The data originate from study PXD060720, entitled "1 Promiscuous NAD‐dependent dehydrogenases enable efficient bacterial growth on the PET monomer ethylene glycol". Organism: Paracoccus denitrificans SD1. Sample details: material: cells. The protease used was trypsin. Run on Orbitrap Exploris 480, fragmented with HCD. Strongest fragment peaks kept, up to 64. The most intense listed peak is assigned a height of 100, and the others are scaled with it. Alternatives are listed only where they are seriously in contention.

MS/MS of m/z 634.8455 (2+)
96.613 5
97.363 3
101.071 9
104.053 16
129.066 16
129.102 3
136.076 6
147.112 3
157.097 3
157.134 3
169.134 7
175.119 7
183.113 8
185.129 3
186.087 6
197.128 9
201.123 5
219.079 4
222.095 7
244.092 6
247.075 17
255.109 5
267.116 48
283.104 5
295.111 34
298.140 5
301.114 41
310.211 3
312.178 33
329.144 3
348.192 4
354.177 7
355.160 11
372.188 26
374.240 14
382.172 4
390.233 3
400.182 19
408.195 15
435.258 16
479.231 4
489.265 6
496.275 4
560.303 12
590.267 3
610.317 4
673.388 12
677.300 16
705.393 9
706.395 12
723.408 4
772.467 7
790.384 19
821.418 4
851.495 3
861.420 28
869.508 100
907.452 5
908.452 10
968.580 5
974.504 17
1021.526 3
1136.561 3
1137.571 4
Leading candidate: GAGDVPVIADGGIK (confidence 0.99)
Modifications: none
Formula: C55H93N15O19
Precursor mass error: -0.6 ppm
Intensity explained: 42%
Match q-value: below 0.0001
Protein: Inosine-5'-monophosphate dehydrogenase (guaB, A1AZL0)
Protein positions: 324-337
Marked peaks:
96.613 5 unknown
97.363 3 unknown
101.071 9 a2
104.053 16 unknown
129.066 16 b2
129.102 3 y1-H2O
136.076 6 unknown
147.112 3 y1
157.097 3 unknown
157.134 3 unknown
169.134 7 unknown
175.119 7 unknown
183.113 8 unknown
185.129 3 unknown
186.087 6 b3
197.128 9 unknown
201.123 5 unknown
219.079 4 unknown
222.095 7 unknown
244.092 6 internal-AGD
247.075 17 unknown
255.109 5 unknown
267.116 48 unknown
283.104 5 b4-H2O
295.111 34 unknown
298.140 5 unknown
301.114 41 b4
310.211 3 internal-PVI
312.178 33 unknown
329.144 3 unknown
348.192 4 unknown
354.177 7 unknown
355.160 11 unknown
372.188 26 a5
374.240 14 y4
382.172 4 b5-H2O
390.233 3 unknown
400.182 19 b5
408.195 15 unknown
435.258 16 y9²⁺
479.231 4 unknown
489.265 6 y5
496.275 4 internal-PVIAD
560.303 12 y6
590.267 3 unknown
610.317 4 unknown
673.388 12 y7
677.300 16 unknown
705.393 9 unknown
706.395 12 unknown
723.408 4 unknown
772.467 7 unknown
790.384 19 unknown
821.418 4 unknown
851.495 3 y9-H2O
861.420 28 unknown
869.508 100 y9
907.452 5 unknown
908.452 10 unknown
968.580 5 y10
974.504 17 unknown
1021.526 3 unknown
1136.561 3 unknown
1137.571 4 unknown